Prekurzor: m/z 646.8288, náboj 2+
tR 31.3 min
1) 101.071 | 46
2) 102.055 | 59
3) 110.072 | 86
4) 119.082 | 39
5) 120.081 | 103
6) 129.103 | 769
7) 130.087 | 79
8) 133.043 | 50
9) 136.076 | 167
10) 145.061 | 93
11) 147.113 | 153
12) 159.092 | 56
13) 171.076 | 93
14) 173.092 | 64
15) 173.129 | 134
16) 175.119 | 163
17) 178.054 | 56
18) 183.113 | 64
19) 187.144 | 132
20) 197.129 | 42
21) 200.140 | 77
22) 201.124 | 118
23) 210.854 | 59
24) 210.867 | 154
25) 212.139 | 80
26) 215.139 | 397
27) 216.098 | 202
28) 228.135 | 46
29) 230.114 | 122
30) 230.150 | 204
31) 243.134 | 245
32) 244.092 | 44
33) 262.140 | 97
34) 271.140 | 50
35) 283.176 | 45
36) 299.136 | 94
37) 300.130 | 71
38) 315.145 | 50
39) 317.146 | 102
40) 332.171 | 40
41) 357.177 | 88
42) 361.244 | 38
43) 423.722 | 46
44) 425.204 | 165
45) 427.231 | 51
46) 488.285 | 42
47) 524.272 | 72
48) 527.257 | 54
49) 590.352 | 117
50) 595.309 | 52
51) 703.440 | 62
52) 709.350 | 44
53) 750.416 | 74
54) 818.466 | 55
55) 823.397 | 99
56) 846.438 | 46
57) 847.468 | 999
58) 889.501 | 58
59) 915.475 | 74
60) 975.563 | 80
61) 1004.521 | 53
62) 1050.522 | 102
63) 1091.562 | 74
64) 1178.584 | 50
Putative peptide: LENLNNAVYDK - confident
Mods: none; Chemical formula: C56H89N15O20; Theoretical neutral mass: 1291.6408 Da; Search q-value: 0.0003; Precursor neutral mass: 1291.643 Da; Residues the ladder does not order: L1-E2
Peak identities:
* 102.055 = immonium E
* 129.103 = y1-H2O
* 130.087 = y1-NH3
* 136.076 = immonium Y
* 147.113 = y1
* 215.139 = a2
* 243.134 = b2
* 262.140 = y2
* 300.130 = int(NNA)
* 357.177 = b3
* 425.204 = y3
* 524.272 = y4
* 595.309 = y5
* 709.350 = y6
* 823.397 = y7
* 1050.522 = y9

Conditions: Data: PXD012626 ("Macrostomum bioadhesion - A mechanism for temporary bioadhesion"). Origin (species): Macrostomum lignano. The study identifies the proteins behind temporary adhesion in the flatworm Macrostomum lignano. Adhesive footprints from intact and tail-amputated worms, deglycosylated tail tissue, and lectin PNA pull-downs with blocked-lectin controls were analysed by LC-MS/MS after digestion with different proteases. Enzyme: trypsin. Spectra were recorded on Q Exactive using HCD fragmentation.